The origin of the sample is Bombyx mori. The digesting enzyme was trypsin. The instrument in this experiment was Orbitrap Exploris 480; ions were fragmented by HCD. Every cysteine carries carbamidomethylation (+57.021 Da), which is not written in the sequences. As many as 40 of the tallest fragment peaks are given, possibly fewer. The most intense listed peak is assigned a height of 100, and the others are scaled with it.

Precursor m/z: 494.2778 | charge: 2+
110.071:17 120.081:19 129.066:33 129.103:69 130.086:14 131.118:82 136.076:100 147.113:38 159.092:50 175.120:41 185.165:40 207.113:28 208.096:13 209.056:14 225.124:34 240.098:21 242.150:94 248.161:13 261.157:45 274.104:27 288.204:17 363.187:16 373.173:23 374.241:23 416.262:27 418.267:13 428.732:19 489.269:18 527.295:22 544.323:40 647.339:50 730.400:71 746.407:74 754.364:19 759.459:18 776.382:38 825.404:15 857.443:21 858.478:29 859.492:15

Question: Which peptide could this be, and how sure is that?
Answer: LQVSADINK
Match confidence: very high
Close rivals: -

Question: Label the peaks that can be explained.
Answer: 147.113 is y1, 261.157 is y2, 374.241 is y3, 489.269 is y4, 647.339 is y6, 746.407 is y7, 242.150 is b2, 129.103 is y1-H2O, 130.086 is y1-NH3, 857.443 is y8-NH3, 428.732 is y8-H2O++, 225.124 is b2-NH3, 274.104 is int(SAD), 373.173 is int(VSAD)

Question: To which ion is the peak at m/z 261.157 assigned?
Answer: At m/z 261.157 the ion is y2, which denotes the last 2 residues (NK), charge 1+.

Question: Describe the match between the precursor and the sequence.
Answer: Calculated m/z 494.2771 implies an error of +1.4 ppm.

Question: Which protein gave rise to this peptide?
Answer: Microtubule-actin cross-linking factor 1 (A0A8R2R6I4), residues 6564 to 6572 (not unique: other genes encoding it, 28).

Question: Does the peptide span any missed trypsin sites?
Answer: No site was missed.